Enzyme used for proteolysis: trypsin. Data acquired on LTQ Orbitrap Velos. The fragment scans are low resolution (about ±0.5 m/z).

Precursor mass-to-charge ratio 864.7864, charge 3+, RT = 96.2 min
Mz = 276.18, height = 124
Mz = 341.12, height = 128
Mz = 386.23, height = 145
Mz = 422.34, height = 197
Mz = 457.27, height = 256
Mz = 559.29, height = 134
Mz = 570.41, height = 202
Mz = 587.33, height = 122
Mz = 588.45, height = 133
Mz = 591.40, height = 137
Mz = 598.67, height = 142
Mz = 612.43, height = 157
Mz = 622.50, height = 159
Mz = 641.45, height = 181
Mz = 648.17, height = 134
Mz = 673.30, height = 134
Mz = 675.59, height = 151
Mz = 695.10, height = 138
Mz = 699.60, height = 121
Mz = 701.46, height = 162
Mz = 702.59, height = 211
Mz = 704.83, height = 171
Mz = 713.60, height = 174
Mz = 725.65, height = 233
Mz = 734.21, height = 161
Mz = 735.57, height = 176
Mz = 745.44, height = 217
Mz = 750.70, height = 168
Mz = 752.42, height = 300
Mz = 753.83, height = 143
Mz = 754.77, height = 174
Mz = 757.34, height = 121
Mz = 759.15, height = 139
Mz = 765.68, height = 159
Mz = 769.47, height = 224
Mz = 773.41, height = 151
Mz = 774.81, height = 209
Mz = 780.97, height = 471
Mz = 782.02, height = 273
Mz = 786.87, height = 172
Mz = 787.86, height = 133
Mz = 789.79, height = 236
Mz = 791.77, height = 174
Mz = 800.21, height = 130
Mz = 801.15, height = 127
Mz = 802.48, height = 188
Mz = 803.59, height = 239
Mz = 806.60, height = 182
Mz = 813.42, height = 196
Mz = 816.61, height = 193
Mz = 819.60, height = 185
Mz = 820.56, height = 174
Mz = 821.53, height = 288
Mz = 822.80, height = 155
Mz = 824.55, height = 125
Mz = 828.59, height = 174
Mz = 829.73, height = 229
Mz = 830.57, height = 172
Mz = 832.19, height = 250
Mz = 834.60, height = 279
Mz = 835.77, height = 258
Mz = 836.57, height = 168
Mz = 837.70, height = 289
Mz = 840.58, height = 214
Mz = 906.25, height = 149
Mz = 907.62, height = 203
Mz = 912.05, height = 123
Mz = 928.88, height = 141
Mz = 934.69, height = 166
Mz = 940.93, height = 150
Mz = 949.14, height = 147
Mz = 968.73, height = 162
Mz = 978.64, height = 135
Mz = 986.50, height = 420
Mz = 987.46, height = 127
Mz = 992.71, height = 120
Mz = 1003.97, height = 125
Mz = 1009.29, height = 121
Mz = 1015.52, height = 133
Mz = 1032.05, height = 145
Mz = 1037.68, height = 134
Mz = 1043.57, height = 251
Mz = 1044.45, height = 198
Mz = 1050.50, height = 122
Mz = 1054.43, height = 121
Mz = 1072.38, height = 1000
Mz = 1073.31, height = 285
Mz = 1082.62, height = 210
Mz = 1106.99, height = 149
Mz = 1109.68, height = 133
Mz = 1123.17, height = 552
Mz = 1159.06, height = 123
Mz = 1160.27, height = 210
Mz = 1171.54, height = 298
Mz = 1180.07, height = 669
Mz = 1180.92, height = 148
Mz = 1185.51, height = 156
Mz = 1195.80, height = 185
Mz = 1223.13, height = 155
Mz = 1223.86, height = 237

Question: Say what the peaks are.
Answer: 386.23 -> y3, 612.43 -> y5, 725.65 -> y6, 840.58 -> y7, 968.73 -> y8, 1195.80 -> y11, 598.67 -> y11^2, 648.17 -> y12^2, 928.88 -> y16^2, 986.50 -> y17^2, 1043.57 -> y18^2, 1072.38 -> y19^2, 1180.07 -> y21^2, 1223.13 -> y22^2, 1185.51 -> b10, 699.60 -> b12^2, 934.69 -> b17^2, 780.97 -> y21-18^3

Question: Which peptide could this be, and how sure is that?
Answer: FSNTGDDWYVLVGVAKDLILNPR
Posterior probability: 99%